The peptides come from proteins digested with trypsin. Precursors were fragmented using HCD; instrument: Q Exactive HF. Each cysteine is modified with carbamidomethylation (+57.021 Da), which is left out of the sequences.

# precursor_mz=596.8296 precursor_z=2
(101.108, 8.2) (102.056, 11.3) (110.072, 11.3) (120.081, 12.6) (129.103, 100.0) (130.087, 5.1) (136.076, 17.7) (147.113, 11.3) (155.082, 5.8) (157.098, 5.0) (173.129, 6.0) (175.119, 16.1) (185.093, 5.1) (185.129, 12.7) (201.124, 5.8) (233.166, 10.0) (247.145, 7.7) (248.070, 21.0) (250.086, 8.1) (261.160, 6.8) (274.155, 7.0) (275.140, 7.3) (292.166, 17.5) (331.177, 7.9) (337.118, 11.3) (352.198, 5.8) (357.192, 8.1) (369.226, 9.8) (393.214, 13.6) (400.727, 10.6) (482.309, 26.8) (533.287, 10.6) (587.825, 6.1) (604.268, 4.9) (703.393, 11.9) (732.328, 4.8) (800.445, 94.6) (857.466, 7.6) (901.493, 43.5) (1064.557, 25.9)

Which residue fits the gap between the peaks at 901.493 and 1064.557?
The step is 163.064; tyrosine (Y) has residue mass 163.063 and matches it.

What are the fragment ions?
* 800.445 = y8
* 901.493 = y9
* 1064.557 = y10
* 136.076 = Imm-Y
* 292.166 = b2
* 175.119 = y1
* 393.214 = b3
* 703.393 = y7
* 400.727 = y8^2
* 533.287 = y5
* 101.108 = a1
* 275.140 = b2-NH3
* 274.155 = b2-H2O
* 587.825 = parent-H2O^2
* 155.082 = int(PG)
* 352.198 = y7^2

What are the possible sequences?
KYTPGIVMGAR
Estimated probability: 0.99

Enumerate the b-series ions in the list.
b2 and b3.

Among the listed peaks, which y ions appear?
y1, y5, y7, y8, y9 and y10.